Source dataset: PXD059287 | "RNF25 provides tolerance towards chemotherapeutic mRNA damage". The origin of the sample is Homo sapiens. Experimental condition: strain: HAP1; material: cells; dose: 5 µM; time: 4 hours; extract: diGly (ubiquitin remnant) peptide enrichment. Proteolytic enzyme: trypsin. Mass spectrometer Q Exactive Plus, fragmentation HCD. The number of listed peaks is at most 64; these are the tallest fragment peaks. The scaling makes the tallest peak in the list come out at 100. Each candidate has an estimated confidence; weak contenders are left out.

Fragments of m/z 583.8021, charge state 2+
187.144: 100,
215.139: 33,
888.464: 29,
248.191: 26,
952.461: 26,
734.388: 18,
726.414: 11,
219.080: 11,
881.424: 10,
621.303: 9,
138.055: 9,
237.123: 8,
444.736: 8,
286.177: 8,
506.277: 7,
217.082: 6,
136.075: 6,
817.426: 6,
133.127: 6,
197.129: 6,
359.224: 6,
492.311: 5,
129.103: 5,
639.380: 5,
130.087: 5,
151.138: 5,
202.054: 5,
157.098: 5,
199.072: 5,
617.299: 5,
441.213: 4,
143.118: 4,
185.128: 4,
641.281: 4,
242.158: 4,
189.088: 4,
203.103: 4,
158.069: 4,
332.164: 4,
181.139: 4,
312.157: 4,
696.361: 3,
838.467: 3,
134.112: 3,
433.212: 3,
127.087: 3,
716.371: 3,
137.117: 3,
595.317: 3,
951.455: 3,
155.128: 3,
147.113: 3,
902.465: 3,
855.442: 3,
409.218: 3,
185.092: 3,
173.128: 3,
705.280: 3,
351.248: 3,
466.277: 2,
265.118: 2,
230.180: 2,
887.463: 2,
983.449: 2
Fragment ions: {"y1 +K(+4)": 151.138, "y2 +P": 248.191, "y4 +EE": 506.277, "y5 +D": 621.303, "y6 +L": 734.388, "y7 +M(ox)": 881.424, "y7^2+": 441.213, "y8 +A": 952.461, "b2 +TL": 215.139, "b3 +A": 286.177, "b4 +M(ox)": 433.212, "y1-18": 133.127, "y1-17": 134.112, "y2-18": 230.180, "y3-18": 359.224, "y6-18": 716.371, "y7-64": 817.426, "y7-64^2+": 409.218, "y8-64": 888.464, "b2-18": 197.129, "a2": 187.144, "internal LA": 185.128, "internal AM(ox)": 219.080, "internal LAM(ox)": 332.164}
Putative peptide: TLAM(ox)LDEEPK(+4)
Confidence: high, 99%
Mods: oxidation on M4 and a SILAC label on K10
Precursor mass error: +5.0 ppm
Bonds covered: 7 of 9
Taxon: Homo sapiens
Observed mass: 1165.590 Da
Order not shown by the fragments: T1-L2